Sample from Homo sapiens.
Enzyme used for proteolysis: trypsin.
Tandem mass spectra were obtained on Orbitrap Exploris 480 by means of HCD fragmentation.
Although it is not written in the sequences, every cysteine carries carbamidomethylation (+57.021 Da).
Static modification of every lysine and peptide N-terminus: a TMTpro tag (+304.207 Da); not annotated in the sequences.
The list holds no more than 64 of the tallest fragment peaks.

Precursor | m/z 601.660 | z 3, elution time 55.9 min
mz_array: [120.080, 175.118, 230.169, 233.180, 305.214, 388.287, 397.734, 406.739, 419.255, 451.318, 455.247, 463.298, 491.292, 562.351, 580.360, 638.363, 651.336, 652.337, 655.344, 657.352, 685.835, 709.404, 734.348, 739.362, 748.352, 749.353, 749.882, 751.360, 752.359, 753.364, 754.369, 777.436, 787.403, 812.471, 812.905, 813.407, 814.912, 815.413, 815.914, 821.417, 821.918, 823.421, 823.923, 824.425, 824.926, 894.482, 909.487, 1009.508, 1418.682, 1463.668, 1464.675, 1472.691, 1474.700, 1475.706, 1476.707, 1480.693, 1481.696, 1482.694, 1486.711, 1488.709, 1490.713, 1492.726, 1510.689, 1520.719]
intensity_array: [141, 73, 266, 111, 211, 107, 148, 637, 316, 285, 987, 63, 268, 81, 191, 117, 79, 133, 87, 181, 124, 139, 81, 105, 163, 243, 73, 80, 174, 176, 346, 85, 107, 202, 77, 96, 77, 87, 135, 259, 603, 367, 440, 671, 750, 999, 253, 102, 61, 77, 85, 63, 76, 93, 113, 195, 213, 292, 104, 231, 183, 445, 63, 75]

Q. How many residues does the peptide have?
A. It has 9 residues.

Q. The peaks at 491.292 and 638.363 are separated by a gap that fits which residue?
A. The peaks are 147.071 apart, matching phenylalanine (F) with residue mass 147.068.

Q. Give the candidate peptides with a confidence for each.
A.
- WFRN(deam)GQEEK, probability 0.99

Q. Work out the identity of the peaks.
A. 451.318 is y1; 580.360 is y2; 709.404 is y3; 894.482 is y5; 1009.508 is y6; 491.292 is b1; 638.363 is b2; 397.734 is b3²⁺; 909.487 is b4; 455.247 is b4²⁺; 562.351 is y2-H2O; 777.436 is b3-NH3; 463.298 is a1; 120.080 is imm(F); 305.214 is tag ion